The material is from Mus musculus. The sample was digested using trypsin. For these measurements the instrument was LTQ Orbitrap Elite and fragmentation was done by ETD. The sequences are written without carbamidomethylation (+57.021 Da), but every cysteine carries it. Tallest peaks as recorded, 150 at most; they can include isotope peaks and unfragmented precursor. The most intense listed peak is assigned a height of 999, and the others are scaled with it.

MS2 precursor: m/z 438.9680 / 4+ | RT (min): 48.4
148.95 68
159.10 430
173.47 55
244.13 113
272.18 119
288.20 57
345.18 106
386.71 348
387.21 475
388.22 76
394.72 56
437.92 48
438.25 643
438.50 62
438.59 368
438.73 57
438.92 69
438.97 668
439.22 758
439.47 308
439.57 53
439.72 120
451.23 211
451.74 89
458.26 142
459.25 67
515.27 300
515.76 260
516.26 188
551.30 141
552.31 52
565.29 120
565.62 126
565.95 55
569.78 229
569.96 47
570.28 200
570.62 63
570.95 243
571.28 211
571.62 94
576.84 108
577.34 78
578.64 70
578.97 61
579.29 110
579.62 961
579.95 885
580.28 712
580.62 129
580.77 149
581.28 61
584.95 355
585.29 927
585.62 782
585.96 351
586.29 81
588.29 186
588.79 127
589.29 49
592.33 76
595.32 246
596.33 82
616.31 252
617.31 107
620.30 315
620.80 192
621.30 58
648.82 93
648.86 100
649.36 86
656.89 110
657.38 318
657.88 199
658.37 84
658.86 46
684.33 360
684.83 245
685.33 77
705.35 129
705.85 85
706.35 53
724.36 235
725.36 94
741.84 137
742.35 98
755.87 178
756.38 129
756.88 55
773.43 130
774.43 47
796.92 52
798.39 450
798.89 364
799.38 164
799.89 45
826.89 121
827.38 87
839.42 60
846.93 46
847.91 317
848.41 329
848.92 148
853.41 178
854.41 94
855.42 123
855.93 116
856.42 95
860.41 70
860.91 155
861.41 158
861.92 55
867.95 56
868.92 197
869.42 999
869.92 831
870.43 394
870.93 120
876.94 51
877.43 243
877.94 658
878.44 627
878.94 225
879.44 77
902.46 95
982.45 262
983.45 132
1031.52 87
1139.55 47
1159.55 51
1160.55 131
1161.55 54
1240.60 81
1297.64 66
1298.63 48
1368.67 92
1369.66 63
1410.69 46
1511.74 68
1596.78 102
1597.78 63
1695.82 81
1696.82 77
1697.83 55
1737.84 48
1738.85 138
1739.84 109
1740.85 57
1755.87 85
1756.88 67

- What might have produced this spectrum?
  EPTIHEEERTQDLR, probability 99%

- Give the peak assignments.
  159.10 -> z1, 244.13 -> c2, 272.18 -> z2, 288.20 -> y2, 345.18 -> c3, 386.71 -> z6^2+, 387.21 -> z3, 388.22 -> z3+1, 438.97 -> precursor^4+, 439.22 -> precursor^4+ M+1, 439.47 -> precursor^4+ M+2, 439.72 -> precursor^4+ M+3, 451.23 -> z7^2+, 451.74 -> z7^2+ M+1, 458.26 -> c4, 515.27 -> z4, 515.76 -> z8^2+, 584.95 -> precursor^3+, 595.32 -> c5, 596.33 -> c5 M+1, 616.31 -> z5, 617.31 -> z5 M+1, 620.30 -> c10^2+, 620.80 -> c10^2+ M+1, 621.30 -> c10^2+ M+2, 684.33 -> c11^2+, 684.83 -> c11^2+ M+1, 685.33 -> c11^2+ M+2, 705.35 -> z11^2+, 705.85 -> z11^2+ M+1, 706.35 -> z11^2+ M+2, 724.36 -> c6, 725.36 -> c6 M+1, 741.84 -> c12^2+, 742.35 -> c12^2+ M+1, 755.87 -> z12^2+, 756.38 -> z12^2+ M+1, 756.88 -> z12^2+ M+2, 773.43 -> z6+1, 774.43 -> z6+1 M+1, 798.39 -> c13^2+, 798.89 -> c13^2+ M+1, 799.38 -> c13^2+ M+2, 799.89 -> c13^2+ M+3, 902.46 -> z7+1, 982.45 -> c8, 983.45 -> c8 M+1, 1031.52 -> z8+1, 1159.55 -> z9, 1160.55 -> z9+1, 1161.55 -> z9+1 M+1, 1410.69 -> z11+1, 1511.74 -> z12+1

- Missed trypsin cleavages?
  Missed cleavages: 1; C-terminal to R9.